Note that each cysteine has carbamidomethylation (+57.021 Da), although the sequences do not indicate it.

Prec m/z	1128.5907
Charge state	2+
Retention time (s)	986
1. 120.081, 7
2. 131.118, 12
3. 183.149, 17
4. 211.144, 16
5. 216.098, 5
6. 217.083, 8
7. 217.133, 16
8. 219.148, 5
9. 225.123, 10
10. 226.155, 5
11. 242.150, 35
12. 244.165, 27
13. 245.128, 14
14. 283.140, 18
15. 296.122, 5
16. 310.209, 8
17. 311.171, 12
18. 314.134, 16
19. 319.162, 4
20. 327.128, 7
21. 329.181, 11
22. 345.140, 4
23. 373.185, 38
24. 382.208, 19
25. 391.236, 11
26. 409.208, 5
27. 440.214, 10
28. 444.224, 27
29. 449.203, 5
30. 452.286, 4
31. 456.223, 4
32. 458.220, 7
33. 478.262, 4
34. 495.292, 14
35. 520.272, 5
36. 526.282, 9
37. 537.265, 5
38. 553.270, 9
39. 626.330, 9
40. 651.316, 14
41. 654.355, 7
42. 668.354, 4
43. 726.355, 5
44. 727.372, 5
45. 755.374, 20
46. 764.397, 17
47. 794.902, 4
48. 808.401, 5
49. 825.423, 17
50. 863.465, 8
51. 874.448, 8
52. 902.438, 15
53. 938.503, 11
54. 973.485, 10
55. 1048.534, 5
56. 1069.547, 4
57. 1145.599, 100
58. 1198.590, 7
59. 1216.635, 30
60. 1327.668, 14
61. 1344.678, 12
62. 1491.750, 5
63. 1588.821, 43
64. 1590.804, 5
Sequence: LQSEPLPFQAPGQVLMEFPK, probability 0.99
Formula: C105H162N24O29S
Theoretical neutral mass: 2255.1660 Da
Precursor error: +0.4 ppm
Explained intensity: 78%
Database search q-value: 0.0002
Labelled peaks: y2 (244.165), y3 (391.236), y4 (520.272), y5 (651.316), y6 (764.397), y7 (863.465), y9 (1048.534), y10 (1145.599), y11 (1216.635), y12 (1344.678), y13 (1491.750), y14 (1588.821), y14++ (794.902), b2 (242.150), b3 (329.181), b4 (458.220), b6 (668.354), y2-H2O (226.155), y12-NH3 (1327.668), b2-NH3 (225.123), b3-H2O (311.171), b4-H2O (440.214), b5-H2O (537.265), internal-PL-CO (183.149), internal-PL (211.144), internal-QS (216.098), internal-SE (217.083), internal-PF-CO (217.133), internal-PF (245.128), internal-PGQ (283.140), internal-SEP-H2O (296.122), internal-SEP (314.134), internal-QSE-H2O (327.128), internal-QSE (345.140), internal-PFQ (373.185), internal-PGQV (382.208), internal-PFQA (444.224), internal-PGQVL (495.292), internal-PGQVLM (626.330), internal-PLPFQA (654.355), imm(F) (120.081)

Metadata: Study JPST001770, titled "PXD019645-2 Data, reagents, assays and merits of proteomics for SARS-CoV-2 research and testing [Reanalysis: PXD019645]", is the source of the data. Digest: trypsin. Measured on Orbitrap Fusion Lumos.